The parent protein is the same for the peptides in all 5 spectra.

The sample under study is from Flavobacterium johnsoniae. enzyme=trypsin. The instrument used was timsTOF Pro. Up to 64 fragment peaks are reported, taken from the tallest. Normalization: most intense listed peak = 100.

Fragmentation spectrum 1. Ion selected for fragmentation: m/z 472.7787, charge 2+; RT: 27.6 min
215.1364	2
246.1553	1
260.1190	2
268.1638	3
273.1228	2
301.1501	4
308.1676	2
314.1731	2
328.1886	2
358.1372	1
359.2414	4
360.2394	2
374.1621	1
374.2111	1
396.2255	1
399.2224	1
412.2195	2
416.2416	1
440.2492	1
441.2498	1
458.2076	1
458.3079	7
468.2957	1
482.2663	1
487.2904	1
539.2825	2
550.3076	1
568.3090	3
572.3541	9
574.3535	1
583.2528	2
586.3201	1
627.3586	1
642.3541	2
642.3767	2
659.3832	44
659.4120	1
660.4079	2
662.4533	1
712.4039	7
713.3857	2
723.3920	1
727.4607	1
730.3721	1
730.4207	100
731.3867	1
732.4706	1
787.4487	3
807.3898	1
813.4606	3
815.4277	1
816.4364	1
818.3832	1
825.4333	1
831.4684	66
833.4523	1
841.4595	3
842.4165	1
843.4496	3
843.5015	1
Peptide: ITASNVIAR (prob. 0.99)
Fragment ions: b2 (215.1364); y2 (246.1553); b3-H2O (268.1638); internal-SNV (301.1501); y3 (359.2414); y8++ (416.2416); y4 (458.3079); b6-H2O (568.3090); y5 (572.3541); b6 (586.3201); y6-NH3 (642.3541); y6 (659.3832); y7-H2O (712.4039); y7-NH3 (713.3857); y7 (730.4207); y8-H2O (813.4606); y8 (831.4684)

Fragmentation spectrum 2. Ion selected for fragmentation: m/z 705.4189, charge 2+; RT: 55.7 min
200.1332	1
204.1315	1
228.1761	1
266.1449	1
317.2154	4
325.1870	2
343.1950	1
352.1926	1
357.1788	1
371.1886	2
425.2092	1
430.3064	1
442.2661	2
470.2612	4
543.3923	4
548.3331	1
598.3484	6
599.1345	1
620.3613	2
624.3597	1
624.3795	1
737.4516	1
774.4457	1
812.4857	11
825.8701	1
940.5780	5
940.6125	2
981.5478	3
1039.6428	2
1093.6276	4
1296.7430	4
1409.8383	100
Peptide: IGAEVKPGDILIGK (prob. 0.99)
Fragment ions: y2 (204.1315); y3 (317.2154); a4 (343.1950); b4 (371.1886); y4 (430.3064); a5 (442.2661); b5 (470.2612); y5 (543.3923); b6 (598.3484); y12++ (620.3613); y8 (812.4857); y9 (940.5780); y10 (1039.6428); b11 (1093.6276); y13 (1296.7430)

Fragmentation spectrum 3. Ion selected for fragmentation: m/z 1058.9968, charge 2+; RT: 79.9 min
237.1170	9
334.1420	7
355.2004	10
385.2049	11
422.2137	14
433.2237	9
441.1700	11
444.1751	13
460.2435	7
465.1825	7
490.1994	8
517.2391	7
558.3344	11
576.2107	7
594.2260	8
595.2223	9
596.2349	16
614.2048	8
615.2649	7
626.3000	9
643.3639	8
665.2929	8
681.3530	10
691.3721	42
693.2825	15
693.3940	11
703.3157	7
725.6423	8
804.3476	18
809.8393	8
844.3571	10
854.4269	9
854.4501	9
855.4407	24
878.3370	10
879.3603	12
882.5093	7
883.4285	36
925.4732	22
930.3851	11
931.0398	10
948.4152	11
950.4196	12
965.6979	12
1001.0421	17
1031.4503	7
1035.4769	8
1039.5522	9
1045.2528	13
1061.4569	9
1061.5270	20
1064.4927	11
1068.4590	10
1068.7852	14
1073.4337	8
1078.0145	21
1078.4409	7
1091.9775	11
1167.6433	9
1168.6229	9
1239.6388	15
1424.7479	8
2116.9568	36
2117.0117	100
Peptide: FGEMEVWALEAYGASSTLR (prob. 0.90)
Fragment ions: b3 (334.1420); internal-ALEA (385.2049); b4 (465.1825); b5-H2O (576.2107); b5 (594.2260); a6 (665.2929); y7 (691.3721); b6 (693.2825); y8 (854.4269); b7 (879.3603); y16-H2O++ (883.4285); y9 (925.4732); b8 (950.4196); parent (2117.0117)

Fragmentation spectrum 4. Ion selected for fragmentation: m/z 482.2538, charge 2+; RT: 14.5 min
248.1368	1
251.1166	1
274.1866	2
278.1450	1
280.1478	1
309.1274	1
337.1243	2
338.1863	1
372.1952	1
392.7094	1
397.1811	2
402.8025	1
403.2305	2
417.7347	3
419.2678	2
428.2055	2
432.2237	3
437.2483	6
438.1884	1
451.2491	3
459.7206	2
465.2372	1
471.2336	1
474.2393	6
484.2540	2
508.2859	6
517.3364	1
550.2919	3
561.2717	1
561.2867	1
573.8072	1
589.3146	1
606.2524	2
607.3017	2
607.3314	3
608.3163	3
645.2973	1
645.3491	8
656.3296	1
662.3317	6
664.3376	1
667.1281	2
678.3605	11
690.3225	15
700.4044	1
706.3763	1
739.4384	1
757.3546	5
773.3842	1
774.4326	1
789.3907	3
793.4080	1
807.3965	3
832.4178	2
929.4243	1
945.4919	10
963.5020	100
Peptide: ERAGFEVR (prob. 0.99)
Fragment ions: y2 (274.1866); b4-NH3 (397.1811); y3 (403.2305); y7++ (417.7347); y4 (550.2919); b5 (561.2717); y5-H2O (589.3146); y5 (607.3314); a6 (662.3317); y6 (678.3605); b6 (690.3225); b7 (789.3907); parent (963.5020)

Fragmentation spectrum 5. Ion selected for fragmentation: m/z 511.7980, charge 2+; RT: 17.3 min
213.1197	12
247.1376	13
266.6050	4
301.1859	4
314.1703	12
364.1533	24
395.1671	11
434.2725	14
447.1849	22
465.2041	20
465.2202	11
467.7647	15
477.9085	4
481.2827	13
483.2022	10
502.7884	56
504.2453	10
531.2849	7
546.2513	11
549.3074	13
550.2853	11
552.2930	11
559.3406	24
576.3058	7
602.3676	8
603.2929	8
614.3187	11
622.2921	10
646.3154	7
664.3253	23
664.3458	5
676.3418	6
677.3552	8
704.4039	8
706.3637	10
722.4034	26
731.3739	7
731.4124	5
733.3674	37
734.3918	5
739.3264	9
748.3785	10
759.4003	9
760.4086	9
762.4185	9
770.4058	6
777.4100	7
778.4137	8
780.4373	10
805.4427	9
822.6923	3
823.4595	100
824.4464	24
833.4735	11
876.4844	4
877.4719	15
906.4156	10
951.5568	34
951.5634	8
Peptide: AKTYEAIVK (prob. 0.99)
Fragment ions: b3 (301.1859); internal-EAI (314.1703); y8-NH3++ (467.7647); parent-H2O++ (502.7884); y5 (559.3406); b6-H2O (646.3154); b6 (664.3253); y6-H2O (704.4039); y6 (722.4034); b7-H2O (759.4003); b7 (777.4100); y7-H2O (805.4427); y7 (823.4595); b8 (876.4844); y8 (951.5568)

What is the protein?
DNA-directed RNA polymerase subunit beta (rpoB, A5FIJ3).

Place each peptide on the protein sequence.
ERAGFEVR (501-508), ITASNVIAR (591-599), IGAEVKPGDILIGK (838-851), FGEMEVWALEAYGASSTLR (1199-1217), AKTYEAIVK (1231-1239).

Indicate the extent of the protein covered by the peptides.
59 of the 1270 residues, or 5%.